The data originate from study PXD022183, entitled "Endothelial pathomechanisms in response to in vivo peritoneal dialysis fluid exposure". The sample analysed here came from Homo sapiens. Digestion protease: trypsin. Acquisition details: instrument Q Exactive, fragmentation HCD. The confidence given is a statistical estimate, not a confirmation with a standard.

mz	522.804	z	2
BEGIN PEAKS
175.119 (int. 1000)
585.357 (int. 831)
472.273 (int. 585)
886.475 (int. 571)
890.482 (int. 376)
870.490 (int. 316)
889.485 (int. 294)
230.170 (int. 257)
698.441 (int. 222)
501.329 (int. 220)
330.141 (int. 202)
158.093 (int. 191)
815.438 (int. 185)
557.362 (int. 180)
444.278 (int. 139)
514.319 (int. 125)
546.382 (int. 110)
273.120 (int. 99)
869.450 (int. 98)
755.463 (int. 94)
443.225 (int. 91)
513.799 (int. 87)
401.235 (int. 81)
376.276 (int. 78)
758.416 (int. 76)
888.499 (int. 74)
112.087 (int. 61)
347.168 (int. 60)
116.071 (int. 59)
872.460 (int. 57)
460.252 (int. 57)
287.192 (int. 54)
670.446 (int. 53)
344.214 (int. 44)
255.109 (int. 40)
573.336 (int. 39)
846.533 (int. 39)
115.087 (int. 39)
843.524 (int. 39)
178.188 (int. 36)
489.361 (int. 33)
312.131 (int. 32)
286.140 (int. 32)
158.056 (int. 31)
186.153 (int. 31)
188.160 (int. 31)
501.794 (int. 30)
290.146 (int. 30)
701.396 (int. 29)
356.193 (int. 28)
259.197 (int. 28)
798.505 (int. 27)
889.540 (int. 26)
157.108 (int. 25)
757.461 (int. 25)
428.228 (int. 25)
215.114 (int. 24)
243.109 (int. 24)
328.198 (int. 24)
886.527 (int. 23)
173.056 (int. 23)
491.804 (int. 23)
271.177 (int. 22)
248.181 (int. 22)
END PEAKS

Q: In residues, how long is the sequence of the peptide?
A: It has 9 residues.

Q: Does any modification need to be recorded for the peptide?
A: Yes, it bears a TMT 6/10/11-plex tag on the N-terminus.

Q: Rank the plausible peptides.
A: [+229.1629]-GGGALLGDR (confidence 99%)

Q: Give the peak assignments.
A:
* 112.09 = imm(R-NH3)
* 157.11 = y1-H2O
* 158.09 = y1-NH3
* 173.06 = internal-GD
* 175.12 = y1
* 230.17 = intact tag
* 259.20 = a1
* 273.12 = y2-NH3
* 286.14 = internal-LGD
* 287.19 = b1
* 290.15 = y2
* 330.14 = y3-NH3
* 344.21 = b2
* 347.17 = y3
* 401.24 = b3
* 443.23 = y4-NH3
* 444.28 = a4
* 460.25 = y4
* 472.27 = b4
* 513.80 = p-H2O++
* 557.36 = a5
* 573.34 = y5
* 585.36 = b5
* 670.45 = a6
* 698.44 = b6
* 701.40 = y7
* 755.46 = b7
* 758.42 = y8
* 870.49 = b8

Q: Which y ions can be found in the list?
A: y1, y2, y3, y4, y5, y7 and y8.

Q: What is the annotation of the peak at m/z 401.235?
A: Ion b3 is the peak at m/z 401.235: the first 3 residues (GGG), charge 1+.

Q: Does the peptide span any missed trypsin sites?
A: There are none.